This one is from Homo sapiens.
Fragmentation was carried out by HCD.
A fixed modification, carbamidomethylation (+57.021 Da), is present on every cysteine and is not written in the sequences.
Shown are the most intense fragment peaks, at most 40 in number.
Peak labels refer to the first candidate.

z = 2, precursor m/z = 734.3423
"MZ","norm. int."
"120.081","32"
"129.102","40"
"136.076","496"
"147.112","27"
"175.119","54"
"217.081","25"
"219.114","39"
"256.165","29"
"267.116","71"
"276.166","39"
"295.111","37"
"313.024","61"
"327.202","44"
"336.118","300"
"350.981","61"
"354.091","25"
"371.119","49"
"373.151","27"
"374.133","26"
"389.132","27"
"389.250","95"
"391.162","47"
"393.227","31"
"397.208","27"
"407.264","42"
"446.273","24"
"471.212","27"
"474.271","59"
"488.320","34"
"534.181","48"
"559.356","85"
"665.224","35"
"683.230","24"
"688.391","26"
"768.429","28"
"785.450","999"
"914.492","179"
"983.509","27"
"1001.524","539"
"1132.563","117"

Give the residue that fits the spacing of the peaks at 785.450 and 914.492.
Gap: 129.042 | Match: glutamate (E) | Residue mass: 129.043

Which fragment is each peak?
136.08 (immonium Y), 175.12 (y1), 217.08 (SE internal), 267.12 (YM-28 internal), 276.17 (y2), 295.11 (YM internal), 336.12 (b3), 389.25 (y3), 393.23 (y7(2+)), 397.21 (PEAV internal), 488.32 (y4), 559.36 (y5), 665.22 (b6-18), 683.23 (b6), 688.39 (y6), 768.43 (y7-17), 785.45 (y7), 914.49 (y8), 983.51 (y9-18), 1001.52 (y9), 1132.56 (y10)

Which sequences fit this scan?
* GDYMSEPEAVLTR: almost certain, 99%

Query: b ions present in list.
b3 and b6.